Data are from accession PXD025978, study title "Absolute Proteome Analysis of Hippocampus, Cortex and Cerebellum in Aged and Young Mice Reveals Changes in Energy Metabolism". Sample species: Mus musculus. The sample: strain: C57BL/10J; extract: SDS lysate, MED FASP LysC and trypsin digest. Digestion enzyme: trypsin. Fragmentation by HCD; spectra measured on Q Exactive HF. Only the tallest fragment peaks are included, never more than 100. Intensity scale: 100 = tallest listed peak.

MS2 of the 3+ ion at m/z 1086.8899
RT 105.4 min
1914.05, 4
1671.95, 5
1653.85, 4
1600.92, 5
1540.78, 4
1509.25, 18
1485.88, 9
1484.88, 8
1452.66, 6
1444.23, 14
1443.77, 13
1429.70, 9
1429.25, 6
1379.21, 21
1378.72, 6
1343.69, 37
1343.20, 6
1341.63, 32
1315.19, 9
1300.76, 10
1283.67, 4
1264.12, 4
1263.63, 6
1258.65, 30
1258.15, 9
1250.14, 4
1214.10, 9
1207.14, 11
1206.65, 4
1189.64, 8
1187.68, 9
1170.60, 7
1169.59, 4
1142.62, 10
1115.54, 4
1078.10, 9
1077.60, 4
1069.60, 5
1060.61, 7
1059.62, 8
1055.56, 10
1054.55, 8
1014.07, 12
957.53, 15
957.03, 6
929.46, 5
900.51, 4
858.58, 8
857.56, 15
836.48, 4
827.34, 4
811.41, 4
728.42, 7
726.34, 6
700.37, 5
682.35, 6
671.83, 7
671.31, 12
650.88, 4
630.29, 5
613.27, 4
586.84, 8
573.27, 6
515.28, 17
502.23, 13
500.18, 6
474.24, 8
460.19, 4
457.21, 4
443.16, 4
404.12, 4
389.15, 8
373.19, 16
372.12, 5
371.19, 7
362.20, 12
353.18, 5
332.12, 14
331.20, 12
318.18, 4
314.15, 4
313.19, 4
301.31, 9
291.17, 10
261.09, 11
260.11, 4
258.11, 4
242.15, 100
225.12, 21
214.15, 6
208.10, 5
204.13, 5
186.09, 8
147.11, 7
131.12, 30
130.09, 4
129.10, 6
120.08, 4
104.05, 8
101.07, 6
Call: LQMEAGLCEEQLN(deam)QADALLQSDIRLLASGK
Assignment confidence: 65%
Runners-up: LQMEAGLCEEQLNQ(deam)ADALLQSDIRLLASGK, 10%
The fragments leave the site open.
Neutral mass: 3257.648 Da
What each peak is (best match): 101.07 -> immonium Q | 104.05 -> immonium M | 129.10 -> y1-H2O | 130.09 -> y1-NH3 | 147.11 -> y1 | 204.13 -> y2 | 214.15 -> a2 | 225.12 -> b2-NH3 | 242.15 -> b2 | 258.11 -> internal EQ | 260.11 -> internal QM | 261.09 -> internal ME | 291.17 -> y3 | 362.20 -> y4 | 373.19 -> b3 | 460.19 -> internal QMEA | 474.24 -> a4 | 502.23 -> b4 | 573.27 -> b5 | 613.27 -> b6-NH3 | 630.29 -> b6 | 650.88 -> y12++ | 726.34 -> b7-NH3 | 857.56 -> y8 | 957.53 -> y18++ | 1014.07 -> y19++ | 1059.62 -> y10 | 1069.60 -> y20-NH3++ | 1078.10 -> y20++ | 1142.62 -> y21++ | 1187.68 -> y11 | 1207.14 -> y22++ | 1250.14 -> y23-NH3++ | 1258.65 -> y23++ | 1300.76 -> y12 | 1315.19 -> y24++ | 1343.69 -> y25++ | 1379.21 -> y26++ | 1484.88 -> y14 | 1485.88 -> y14 isotope | 1509.25 -> y28++ | 1914.05 -> y18